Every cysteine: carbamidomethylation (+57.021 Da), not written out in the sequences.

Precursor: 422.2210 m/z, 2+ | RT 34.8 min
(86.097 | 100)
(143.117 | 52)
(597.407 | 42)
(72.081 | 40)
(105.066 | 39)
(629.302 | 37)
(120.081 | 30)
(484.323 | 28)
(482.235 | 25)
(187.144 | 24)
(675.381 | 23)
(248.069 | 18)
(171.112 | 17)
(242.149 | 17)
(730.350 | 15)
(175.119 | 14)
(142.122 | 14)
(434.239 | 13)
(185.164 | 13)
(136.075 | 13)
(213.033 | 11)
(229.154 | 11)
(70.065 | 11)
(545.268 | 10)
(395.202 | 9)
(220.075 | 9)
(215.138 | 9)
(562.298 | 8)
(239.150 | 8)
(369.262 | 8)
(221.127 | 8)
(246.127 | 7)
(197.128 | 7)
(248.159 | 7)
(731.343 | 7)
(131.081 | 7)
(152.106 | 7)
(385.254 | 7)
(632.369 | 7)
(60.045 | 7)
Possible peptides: {"LTFSYGR": "confident, 99%"}
Modified residues: none | Calculated monoisotopic mass: 842.4287 Da | Precursor error: -1.4 ppm | Matched intensity: 39% | Measured neutral mass: 842.427 Da | Residues the ladder does not order: Y5-G6
Labelled peaks: y1 175.119, y3 395.202, y4 482.235, y5 629.302, y6 730.350, b2 215.138, b2-H2O 197.128, a2 187.144, imm S 60.045, imm L/I 86.097, imm F 120.081, imm Y 136.075

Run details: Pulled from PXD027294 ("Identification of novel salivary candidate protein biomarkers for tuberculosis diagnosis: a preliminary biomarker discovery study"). Organism of origin: Homo sapiens. Experimental condition: material: saliva. enzyme=trypsin. Acquisition: HCD on Q Exactive.